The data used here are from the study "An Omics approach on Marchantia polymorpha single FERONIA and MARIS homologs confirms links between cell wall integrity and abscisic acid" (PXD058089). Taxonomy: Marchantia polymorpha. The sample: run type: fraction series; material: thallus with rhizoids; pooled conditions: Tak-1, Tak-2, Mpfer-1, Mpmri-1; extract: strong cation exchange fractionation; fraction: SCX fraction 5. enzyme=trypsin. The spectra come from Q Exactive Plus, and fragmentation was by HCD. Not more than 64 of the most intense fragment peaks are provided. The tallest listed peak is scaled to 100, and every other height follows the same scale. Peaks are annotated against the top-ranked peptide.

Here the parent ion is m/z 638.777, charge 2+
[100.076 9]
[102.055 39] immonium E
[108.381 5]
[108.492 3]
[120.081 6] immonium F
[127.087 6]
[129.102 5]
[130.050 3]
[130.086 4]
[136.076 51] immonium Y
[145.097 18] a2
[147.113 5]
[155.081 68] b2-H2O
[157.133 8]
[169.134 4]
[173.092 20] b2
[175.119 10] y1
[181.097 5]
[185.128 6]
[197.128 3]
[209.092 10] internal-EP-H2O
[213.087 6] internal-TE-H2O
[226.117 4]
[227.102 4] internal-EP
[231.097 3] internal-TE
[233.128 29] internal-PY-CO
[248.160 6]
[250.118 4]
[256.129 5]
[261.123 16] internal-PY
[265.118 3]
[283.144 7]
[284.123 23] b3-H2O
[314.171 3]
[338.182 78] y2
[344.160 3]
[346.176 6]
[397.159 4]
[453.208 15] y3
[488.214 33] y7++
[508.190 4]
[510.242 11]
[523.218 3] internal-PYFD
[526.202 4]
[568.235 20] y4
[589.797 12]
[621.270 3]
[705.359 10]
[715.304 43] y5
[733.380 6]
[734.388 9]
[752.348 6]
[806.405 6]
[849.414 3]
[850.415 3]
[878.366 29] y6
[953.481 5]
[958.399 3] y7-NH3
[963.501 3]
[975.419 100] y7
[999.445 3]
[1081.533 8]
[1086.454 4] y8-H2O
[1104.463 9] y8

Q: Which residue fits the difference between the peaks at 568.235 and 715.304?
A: Subtraction gives 147.069, which matches the residue mass of phenylalanine (F) (147.068).

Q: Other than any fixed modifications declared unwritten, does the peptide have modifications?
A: The answer is no.

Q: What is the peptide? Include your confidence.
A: ATEPYFDDYR
Reliability: firm

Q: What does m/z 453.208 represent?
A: m/z 453.208 is labelled y3, which refers to the last 3 residues (DYR), charge 1+.

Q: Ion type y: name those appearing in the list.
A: y1, y2, y3, y4, y5, y6, y7 and y8.

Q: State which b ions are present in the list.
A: b2.